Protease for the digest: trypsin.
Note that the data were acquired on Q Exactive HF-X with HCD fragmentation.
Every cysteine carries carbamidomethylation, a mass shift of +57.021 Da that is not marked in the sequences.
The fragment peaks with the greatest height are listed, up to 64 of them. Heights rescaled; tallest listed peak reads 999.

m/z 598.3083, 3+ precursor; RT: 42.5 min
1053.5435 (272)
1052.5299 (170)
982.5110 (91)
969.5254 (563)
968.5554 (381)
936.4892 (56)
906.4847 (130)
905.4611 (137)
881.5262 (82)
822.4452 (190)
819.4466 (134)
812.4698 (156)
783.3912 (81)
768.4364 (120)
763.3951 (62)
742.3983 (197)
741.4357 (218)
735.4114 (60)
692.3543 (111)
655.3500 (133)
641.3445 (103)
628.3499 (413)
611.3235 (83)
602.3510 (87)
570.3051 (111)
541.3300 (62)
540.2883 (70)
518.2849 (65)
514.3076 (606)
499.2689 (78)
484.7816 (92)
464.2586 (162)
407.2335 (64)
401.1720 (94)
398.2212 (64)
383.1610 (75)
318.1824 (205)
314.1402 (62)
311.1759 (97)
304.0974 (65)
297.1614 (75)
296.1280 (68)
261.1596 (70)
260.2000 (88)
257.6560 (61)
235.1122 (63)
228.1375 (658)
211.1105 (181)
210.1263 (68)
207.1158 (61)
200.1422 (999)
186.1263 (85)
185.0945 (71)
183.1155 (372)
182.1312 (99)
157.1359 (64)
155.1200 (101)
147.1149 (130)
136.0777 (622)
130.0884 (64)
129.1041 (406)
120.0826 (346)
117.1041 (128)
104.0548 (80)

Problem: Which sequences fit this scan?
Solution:
* QVPSESIFYTAATHNK (0.99)

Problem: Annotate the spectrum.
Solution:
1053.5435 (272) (?)
1052.5299 (170) (y9)
982.5110 (91) (?)
969.5254 (563) (?)
968.5554 (381) (?)
936.4892 (56) (?)
906.4847 (130) (?)
905.4611 (137) (y8)
881.5262 (82) (?)
822.4452 (190) (?)
819.4466 (134) (?)
812.4698 (156) (?)
783.3912 (81) (y14^2)
768.4364 (120) (?)
763.3951 (62) (?)
742.3983 (197) (y7)
741.4357 (218) (?)
735.4114 (60) (?)
692.3543 (111) (?)
655.3500 (133) (?)
641.3445 (103) (y6)
628.3499 (413) (?)
611.3235 (83) (?)
602.3510 (87) (?)
570.3051 (111) (y5)
541.3300 (62) (?)
540.2883 (70) (?)
518.2849 (65) (?)
514.3076 (606) (?)
499.2689 (78) (y4)
484.7816 (92) (?)
464.2586 (162) (?)
407.2335 (64) (?)
401.1720 (94) (int PSES)
398.2212 (64) (y3)
383.1610 (75) (?)
318.1824 (205) (?)
314.1402 (62) (int PSE)
311.1759 (97) (?)
304.0974 (65) (?)
297.1614 (75) (?)
296.1280 (68) (int PSE-H2O)
261.1596 (70) (y2)
260.2000 (88) (?)
257.6560 (61) (?)
235.1122 (63) (?)
228.1375 (658) (b2)
211.1105 (181) (b2-NH3)
210.1263 (68) (b2-H2O)
207.1158 (61) (?)
200.1422 (999) (a2)
186.1263 (85) (?)
185.0945 (71) (?)
183.1155 (372) (?)
182.1312 (99) (?)
157.1359 (64) (?)
155.1200 (101) (?)
147.1149 (130) (y1)
136.0777 (622) (Y immonium)
130.0884 (64) (y1-NH3)
129.1041 (406) (y1-H2O)
120.0826 (346) (F immonium)
117.1041 (128) (?)
104.0548 (80) (?)
Probably co-isolated: GKTGVFTGAYAINPVNGK (3+, m/z 598.67): b2 186.1263, y3 318.1824, y5 514.3076, y6 628.3499, y7 741.4357, y8 812.4698, b9 819.4466, b10 982.5110